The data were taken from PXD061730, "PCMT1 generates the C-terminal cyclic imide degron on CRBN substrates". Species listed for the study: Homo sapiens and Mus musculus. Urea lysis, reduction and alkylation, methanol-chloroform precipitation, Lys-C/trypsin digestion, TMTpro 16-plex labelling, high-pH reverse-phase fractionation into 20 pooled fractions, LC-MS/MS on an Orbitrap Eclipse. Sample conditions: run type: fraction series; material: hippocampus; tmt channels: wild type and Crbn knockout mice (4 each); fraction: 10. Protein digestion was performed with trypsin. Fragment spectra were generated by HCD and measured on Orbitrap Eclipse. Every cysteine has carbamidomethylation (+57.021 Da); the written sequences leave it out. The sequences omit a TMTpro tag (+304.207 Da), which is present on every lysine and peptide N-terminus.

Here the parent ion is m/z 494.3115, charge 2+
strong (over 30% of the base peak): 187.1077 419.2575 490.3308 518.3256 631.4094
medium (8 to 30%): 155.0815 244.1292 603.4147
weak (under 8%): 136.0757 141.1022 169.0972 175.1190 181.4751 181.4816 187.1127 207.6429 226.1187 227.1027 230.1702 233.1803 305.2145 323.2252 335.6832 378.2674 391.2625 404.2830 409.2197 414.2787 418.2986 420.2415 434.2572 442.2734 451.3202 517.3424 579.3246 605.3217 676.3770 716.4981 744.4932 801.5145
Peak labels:
- 518.3256: b2
- 187.1077: y2
- 419.2575: b1
- 631.4094: b3
- 490.3308: a2
- 155.0815: internal-GP
- 244.1292: y3
- 603.4147: a3
- 744.4932: b4
- 305.2145: whole tag
- 801.5145: b5
- 391.2625: a1
- 716.4981: a4
- 226.1187: y3-H2O
- 169.0972: y2-H2O
Rank 1: NVIIGPA
Certainty: near certain, 98%
Chemical formula: C39[13C]7H79N9[15N]2O12
Monoisotopic mass: 986.6085 Da
Precursor error: -0.1 ppm
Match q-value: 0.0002
Observed mass: 986.608 Da
Order not fixed by the main ion series: P6-A7